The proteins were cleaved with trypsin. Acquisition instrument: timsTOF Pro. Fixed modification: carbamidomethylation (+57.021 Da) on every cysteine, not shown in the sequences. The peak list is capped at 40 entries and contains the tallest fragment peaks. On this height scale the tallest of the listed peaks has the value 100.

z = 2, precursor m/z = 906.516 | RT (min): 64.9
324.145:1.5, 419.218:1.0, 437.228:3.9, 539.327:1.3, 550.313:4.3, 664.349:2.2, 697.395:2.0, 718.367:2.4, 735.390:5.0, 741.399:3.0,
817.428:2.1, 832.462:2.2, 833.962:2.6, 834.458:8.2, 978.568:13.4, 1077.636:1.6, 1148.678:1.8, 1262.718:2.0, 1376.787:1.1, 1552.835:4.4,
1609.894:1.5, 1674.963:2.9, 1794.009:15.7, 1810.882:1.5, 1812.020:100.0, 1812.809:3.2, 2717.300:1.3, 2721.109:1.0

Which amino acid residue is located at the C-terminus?
The residue is lysine (K).

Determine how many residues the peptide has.
Residue count: 17.

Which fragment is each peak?
- y(5), 539.327
- y(7) +GT, 697.395
- y(10) +PAI, 978.568
- y(11) +V, 1077.636
- y(12) +A, 1148.678
- y(13) +N, 1262.718
- y(16) +WIL, 1674.963
- b(2) +HW, 324.145
- b(3) +I, 437.228
- b(4) +L, 550.313
- b(5) +N, 664.349
- b(6) +A, 735.390
- b(7) +V, 834.458
- b(14)(2+), 741.399
- b(15) +A, 1552.835
- b(3)-H2O, 419.218
- b(6)-NH3, 718.367
- b(7)-NH3, 817.428
- precursor, 1812.020

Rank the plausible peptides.
HWILNAVPAIGTHAALK
Confidence: 99%
Next best: none

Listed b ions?
b2, b3, b4, b5, b6, b7, b14 and b15.

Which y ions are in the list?
y5, y7, y10, y11, y12, y13 and y16.

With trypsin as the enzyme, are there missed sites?
No site was missed.

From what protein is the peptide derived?
Vitellogenin-2-like (LOC116055327, A0A8D0B0Y1, Sander lucioperca), residues 358 to 374.